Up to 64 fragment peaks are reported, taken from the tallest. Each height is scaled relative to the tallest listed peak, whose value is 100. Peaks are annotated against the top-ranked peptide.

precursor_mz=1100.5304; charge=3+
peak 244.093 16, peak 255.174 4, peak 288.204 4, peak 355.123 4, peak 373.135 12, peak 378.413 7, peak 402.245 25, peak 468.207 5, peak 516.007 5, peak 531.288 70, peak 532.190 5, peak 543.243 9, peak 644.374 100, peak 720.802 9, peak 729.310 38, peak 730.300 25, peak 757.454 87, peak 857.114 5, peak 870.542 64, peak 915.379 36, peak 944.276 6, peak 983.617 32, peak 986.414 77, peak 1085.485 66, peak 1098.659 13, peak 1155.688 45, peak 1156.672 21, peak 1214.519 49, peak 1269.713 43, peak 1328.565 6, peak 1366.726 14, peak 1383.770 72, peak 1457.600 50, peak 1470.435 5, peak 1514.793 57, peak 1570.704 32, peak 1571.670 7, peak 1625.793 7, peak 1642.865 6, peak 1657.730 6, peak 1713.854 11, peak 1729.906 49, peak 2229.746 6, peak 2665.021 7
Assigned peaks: 644.374 -> y5 | 757.454 -> y6 | 986.414 -> b9 | 1383.770 -> y12 | 531.288 -> y4 | 1085.485 -> b10 | 870.542 -> y7 | 1514.793 -> y13 | 1457.600 -> b13 | 1729.906 -> y15 | 1214.519 -> b11 | 1155.688 -> y10 | 1269.713 -> y11 | 729.310 -> b13++ | 915.379 -> b8 | 1570.704 -> b14 | 983.617 -> y8 | 730.300 -> b6 | 402.245 -> y3 | 244.093 -> internal EN | 1366.726 -> y12-NH3 | 1098.659 -> y9 | 373.135 -> internal ENE | 543.243 -> b10++ | 720.802 -> b13-NH3++ | 1642.865 -> y14 | 1657.730 -> b15 | 1328.565 -> b12 | 355.123 -> internal ENE-H2O | 288.204 -> y2
Interpretation: FAHDC(cam)VGQAVENEISQMNNGDILLLENLR [99%]
Mods: carbamidomethylation on C5
Error: -0.5 ppm
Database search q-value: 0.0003
Protein: Phosphoglycerate kinase (pgk, A0A060HG26)

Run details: This one is from Nitrososphaera viennensis EN76. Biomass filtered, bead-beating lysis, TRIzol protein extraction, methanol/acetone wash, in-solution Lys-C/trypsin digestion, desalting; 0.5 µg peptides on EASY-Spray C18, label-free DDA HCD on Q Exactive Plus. Conditions of this sample: strain: EN76; material: cells; treatment: copper limitation (TETA chelator); time: 13 days; extract: TRIzol protein extract. Protease used: trypsin. MS/MS acquired on Q Exactive Plus. Processing: isotope clusters collapsed and converted to charge 1; other peaks left as measured.